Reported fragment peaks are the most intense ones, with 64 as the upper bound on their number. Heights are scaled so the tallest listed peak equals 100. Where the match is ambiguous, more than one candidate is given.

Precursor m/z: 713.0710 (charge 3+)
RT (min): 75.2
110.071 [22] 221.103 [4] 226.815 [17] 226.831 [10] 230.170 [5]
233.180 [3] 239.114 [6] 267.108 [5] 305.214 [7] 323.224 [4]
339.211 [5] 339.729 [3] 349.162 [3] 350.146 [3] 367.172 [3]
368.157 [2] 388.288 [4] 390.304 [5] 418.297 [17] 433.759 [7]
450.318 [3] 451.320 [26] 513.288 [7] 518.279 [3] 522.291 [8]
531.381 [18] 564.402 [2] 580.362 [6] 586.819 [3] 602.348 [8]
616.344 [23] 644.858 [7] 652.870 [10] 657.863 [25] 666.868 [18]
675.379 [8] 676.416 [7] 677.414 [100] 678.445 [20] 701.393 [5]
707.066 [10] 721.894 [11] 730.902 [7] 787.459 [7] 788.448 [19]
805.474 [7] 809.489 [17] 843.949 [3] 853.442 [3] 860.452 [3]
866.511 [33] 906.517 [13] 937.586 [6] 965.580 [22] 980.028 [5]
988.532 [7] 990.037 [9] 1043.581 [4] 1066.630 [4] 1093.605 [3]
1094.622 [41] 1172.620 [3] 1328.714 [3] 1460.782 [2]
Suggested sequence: [TMTpro]-LIFMGVEHTQPEK[TMTpro] 99%
Mods: a TMTpro tag on the N-terminus and a TMTpro tag on K13 | Elemental formula: C85[13C]14H159N19[15N]4O26S | Calculated monoisotopic mass: 2136.1898 Da | Bond coverage: 12 of 12 | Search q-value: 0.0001 | Measured neutral mass: 2136.191 Da | Order not fixed by the main ion series: none
Fragment assignments: 110.071 is imm. H | 221.103 is int HT-H2O | 239.114 is int HT | 267.108 is int EH | 305.214 is tag ion | 339.211 is y3^2 | 349.162 is int HTQ-H2O | 350.146 is int EHT-H2O | 367.172 is int HTQ | 368.157 is int EHT | 390.304 is a1 | 418.297 is b1 | 451.320 is y1 | 513.288 is y6-H2O^2 | 522.291 is y6^2 | 531.381 is b2 | 580.362 is y2 | 586.819 is y7^2 | 616.344 is b8^2 | 657.863 is b9-H2O^2 | 666.868 is b9^2 | 677.414 is y3 | 678.445 is b3 | 707.066 is precursor-H2O^3 | 721.894 is b10-H2O^2 | 730.902 is b10^2 | 787.459 is y4-H2O | 788.448 is y4-NH3 | 805.474 is y4 | 809.489 is b4 | 843.949 is b12^2 | 860.452 is y12^2 | 866.511 is b5 | 906.517 is y5 | 937.586 is a6 | 965.580 is b6 | 1043.581 is y6 | 1066.630 is a7 | 1094.622 is b7 | 1172.620 is y7 | 1328.714 is y9 | 1460.782 is b10

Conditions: Digestion protease: trypsin. The instrument was Orbitrap Fusion Lumos.